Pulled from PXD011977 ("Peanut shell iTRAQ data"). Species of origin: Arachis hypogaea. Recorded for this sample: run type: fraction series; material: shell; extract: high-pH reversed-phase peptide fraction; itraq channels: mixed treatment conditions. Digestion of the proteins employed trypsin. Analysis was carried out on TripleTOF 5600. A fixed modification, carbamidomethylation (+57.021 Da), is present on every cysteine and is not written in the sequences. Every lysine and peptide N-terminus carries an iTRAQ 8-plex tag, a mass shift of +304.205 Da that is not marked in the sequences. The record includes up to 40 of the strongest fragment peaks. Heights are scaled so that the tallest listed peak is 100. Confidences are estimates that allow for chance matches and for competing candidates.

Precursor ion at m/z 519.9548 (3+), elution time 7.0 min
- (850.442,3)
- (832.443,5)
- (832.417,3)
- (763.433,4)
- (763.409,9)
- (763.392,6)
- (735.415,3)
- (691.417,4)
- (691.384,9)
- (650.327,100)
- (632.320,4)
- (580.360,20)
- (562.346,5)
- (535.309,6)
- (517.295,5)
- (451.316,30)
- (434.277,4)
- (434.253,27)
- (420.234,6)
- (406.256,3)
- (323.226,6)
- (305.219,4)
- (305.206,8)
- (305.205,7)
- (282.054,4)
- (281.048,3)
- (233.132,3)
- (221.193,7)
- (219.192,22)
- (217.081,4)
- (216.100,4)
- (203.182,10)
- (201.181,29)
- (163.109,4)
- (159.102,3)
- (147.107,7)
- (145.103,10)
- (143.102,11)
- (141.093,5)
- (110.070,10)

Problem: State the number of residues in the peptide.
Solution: The peptide has 8 residues.

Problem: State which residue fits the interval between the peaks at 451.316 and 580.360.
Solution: The observed gap, 129.044, agrees with the residue mass of glutamate (E), 129.043.

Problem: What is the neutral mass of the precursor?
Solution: Take the m/z, subtract 1.00728, multiply what remains by 3, and you get 1556.843 Da.

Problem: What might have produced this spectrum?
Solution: ETDLSQEK [99%]

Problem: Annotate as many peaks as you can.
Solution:
ion	m/z
internal-TD	217.081
a1+	406.256
b1+	434.253
y1+	451.316
b2-H2O+	517.295
y2-H2O+	562.346
y2+	580.360
b3-H2O+	632.320
b3+	650.327
y3-NH3+	691.384
a4+	735.415
b4+	763.409
b5+	850.442

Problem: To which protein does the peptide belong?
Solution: Aminopeptidase (Ahy_A08g038721, A0A445BU74), residues 730 to 737; number of other genes with the same peptide: 1.

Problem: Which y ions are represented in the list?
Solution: y1 and y2.

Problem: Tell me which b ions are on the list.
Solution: b1, b3, b4 and b5.